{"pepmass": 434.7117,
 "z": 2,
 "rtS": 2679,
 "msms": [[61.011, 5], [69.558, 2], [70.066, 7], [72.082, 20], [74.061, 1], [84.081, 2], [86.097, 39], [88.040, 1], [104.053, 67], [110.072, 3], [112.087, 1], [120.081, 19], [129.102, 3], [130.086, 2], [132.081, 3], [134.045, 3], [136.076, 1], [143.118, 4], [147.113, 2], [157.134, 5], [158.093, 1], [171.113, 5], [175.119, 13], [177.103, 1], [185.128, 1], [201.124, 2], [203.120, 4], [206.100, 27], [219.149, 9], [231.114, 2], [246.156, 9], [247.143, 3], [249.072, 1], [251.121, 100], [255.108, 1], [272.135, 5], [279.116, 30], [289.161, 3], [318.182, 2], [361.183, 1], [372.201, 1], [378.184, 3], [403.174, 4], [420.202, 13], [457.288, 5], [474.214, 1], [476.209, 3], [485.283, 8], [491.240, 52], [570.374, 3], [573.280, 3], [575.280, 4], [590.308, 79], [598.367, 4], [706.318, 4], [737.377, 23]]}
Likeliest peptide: MFVAMNR
Confidence: 99%
Alternatives: none
Calculated mass: 867.4095 Da
Precursor error: -0.8 ppm
Share of listed intensity explained: 74%
Bonds covered: 6 of 6
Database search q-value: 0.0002
Order not shown by the fragments: none
Interpreted peaks:
- 175.119: y1
- 289.161: y2
- 420.202: y3
- 491.240: y4
- 590.308: y5
- 737.377: y6
- 279.116: b2
- 378.184: b3
- 158.093: y1-NH3
- 272.135: y2-NH3
- 403.174: y3-NH3
- 474.214: y4-NH3
- 573.280: y5-NH3
- 251.121: a2
- 143.118: int. VA-CO
- 171.113: int. VA
- 219.149: int. FV-CO
- 247.143: int. FV
- 318.182: int. FVA
- 72.082: imm(V)
- 104.053: imm(M)
- 112.087: imm(R-NH3)
- 120.081: imm(F)

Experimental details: Derived from Methylocystis hydrogenophila. Conditions of this sample: strain: SC2; material: cells. The protein sample was treated with trypsin for digestion. MS/MS acquired on Q Exactive.